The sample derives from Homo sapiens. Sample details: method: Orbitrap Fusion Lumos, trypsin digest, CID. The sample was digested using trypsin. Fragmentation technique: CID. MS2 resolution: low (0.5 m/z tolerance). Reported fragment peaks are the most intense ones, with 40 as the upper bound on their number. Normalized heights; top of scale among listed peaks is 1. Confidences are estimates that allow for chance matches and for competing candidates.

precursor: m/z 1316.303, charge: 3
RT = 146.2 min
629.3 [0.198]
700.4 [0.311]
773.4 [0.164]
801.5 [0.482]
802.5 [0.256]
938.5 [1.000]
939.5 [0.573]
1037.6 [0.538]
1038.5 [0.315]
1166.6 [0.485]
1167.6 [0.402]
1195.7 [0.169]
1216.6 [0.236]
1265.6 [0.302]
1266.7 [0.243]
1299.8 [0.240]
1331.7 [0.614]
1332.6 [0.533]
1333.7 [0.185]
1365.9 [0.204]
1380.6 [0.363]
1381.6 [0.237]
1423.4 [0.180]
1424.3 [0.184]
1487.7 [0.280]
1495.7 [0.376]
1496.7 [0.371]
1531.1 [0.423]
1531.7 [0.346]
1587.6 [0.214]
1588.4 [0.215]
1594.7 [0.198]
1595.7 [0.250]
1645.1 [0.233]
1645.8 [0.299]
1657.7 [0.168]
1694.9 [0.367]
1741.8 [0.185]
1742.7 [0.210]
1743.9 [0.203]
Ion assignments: 629.3 y5; 700.4 y6 +A; 801.5 y7 +T; 938.5 y8 +H; 1037.6 y9 +V; 1166.6 y10 +E; 1265.6 y11 +V; 1380.6 y12 +D; 1495.7 y13 +D; 1594.7 y14 +V; 1741.8 y15 +F; 1195.7 y20++; 1365.9 y23++ +DPE; 1423.4 y24++ +D; 1487.7 y25++ +K; 1531.1 y26++ +S; 1587.6 y27++ +I; 1645.1 y28++ +D; 1694.9 y29++ +V; 773.4 b7; 1216.6 b11; 1331.7 b12 +D; 1299.8 y22-H2O++; 802.5 y7 isotope; 939.5 y8 isotope; 1038.5 y9 isotope; 1167.6 y10 isotope; 1266.7 y11 isotope; 1332.6 b12 isotope; 1381.6 y12 isotope; 1496.7 y13 isotope; 1742.7 y15 isotope
Leading candidate: VTC[Carbamidomethyl]VVVDISKDDPEVQ[Deamidated]FSWFVDDVEVHTAQTQPR
Confidence: 0.60
Competing matches: VTC[Carbamidomethyl]VVVDISKDDPEVQFSWFVDDVEVHTAQ[Deamidated]TQPR (0.05); VTC[Carbamidomethyl]VVVDISKDDPEVQFSWFVDDVEVHTAQTQ[Deamidated]PR (0.05)
The doubt is over which residue is modified.
Measured neutral mass: 3945.887 Da